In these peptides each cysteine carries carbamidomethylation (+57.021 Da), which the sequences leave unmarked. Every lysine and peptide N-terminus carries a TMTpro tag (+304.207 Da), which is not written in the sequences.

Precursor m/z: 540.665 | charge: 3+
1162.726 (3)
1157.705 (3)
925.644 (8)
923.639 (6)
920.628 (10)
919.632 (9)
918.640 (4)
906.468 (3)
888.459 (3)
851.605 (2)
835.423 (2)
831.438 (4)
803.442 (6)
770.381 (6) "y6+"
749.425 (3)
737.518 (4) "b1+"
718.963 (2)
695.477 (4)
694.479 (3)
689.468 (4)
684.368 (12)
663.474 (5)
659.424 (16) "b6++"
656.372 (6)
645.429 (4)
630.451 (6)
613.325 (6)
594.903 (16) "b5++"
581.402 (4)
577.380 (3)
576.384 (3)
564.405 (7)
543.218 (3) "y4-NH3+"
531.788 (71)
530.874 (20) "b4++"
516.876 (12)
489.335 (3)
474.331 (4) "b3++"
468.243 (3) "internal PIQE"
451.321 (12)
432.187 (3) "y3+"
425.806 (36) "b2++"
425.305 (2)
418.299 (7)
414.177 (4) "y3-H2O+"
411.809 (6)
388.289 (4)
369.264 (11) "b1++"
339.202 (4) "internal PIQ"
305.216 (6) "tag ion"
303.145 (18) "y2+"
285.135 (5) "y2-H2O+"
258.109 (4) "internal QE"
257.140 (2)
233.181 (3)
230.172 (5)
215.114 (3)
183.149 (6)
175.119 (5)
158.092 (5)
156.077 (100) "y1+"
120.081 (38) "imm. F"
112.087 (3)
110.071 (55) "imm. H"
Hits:
  KLPIQEFH - 99%
Modifications: only the fixed ones
Molecular formula: C64[13C]14H124N14[15N]4O18
Theoretical neutral mass: 1618.9692 Da
Share of listed intensity explained: 56%
Cleavages seen: 7 of 7
Source protein: Flap endonuclease 1 (FEN1, P39748)
Species: Homo sapiens
Observed mass: 1618.973 Da
Residues whose order the peaks leave open: none

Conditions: Organism of origin: Homo sapiens. Conditions of this sample: material: cells. Cleaved with trypsin. The fragmentation method was HCD.